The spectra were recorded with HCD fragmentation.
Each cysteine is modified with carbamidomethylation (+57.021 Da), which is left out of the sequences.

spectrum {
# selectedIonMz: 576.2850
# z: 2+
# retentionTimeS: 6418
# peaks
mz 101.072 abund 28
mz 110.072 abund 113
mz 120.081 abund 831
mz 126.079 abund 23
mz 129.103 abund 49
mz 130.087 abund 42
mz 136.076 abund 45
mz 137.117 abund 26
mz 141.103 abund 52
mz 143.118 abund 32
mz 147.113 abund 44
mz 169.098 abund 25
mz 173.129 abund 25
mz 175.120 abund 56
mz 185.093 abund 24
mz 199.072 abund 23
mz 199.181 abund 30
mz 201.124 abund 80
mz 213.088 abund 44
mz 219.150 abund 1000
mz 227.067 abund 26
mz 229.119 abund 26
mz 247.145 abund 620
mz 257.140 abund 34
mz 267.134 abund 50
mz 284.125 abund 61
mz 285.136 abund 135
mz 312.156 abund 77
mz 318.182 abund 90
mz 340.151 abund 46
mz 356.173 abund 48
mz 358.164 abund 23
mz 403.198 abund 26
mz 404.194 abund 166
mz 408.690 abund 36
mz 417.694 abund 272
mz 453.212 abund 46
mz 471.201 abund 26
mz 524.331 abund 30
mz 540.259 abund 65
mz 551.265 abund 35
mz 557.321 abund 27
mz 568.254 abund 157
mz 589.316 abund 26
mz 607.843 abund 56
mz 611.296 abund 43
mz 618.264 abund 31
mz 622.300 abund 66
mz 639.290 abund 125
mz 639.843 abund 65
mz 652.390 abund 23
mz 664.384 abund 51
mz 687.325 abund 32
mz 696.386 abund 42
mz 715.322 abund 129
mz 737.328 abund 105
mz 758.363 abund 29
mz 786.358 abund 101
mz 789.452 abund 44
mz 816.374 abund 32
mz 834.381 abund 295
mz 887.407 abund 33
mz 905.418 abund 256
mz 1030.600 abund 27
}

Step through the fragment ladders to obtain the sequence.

The precursor at m/z 576.2850, charge 2+, has a neutral mass of 1150.555 Da.

Start at 19.018 (water plus a proton) and follow the y series from the C-terminus:
y2 267.134: +248.116 = a gap that may be F + T (this step gives no order)
y3 404.194: +137.060 = H
y4 551.265: +147.071 = F
y5 622.300: +71.035 = A
y6 737.328: +115.028 = D
y7 834.381: +97.053 = P
y8 905.418: +71.037 = A
From the last y ion to the intact peptide (MH+): 246.14 = a gap that may be F + V (this step gives no order)

b ions in order from the N-terminus, measured from a proton (1.007):
b2 247.145: +246.138 = a gap that may be F + V (this step gives no order)
b3 318.182: +71.037 = A

That gives <246.138>APDAFH<248.116>; these steps do not settle the rest.

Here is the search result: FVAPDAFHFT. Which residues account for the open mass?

246.138 = FV (calculated 246.137)
248.116 = FT (calculated 248.116)
Whole peptide: calculated 1150.545 Da, measured 1150.555.

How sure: 99%
Ions assigned:
m/z 267.134: y2
m/z 404.194: y3
m/z 551.265: y4
m/z 622.300: y5
m/z 737.328: y6
m/z 834.381: y7
m/z 417.694: y7++
m/z 905.418: y8
m/z 453.212: y8++
m/z 247.145: b2
m/z 318.182: b3
m/z 816.374: y7-H2O
m/z 408.690: y7-H2O++
m/z 887.407: y8-H2O
m/z 219.150: a2
m/z 141.103: int(AP-CO)
m/z 169.098: int(AP)
m/z 185.093: int(PD-CO)
m/z 213.088: int(PD)
m/z 257.140: int(FH-CO)
m/z 284.125: int(APD)
m/z 285.136: int(FH)
m/z 356.173: int(AFH)
m/z 471.201: int(DAFH)
m/z 568.254: int(PDAFH)
m/z 715.322: int(PDAFHF)
m/z 110.072: imm. H
m/z 120.081: imm. F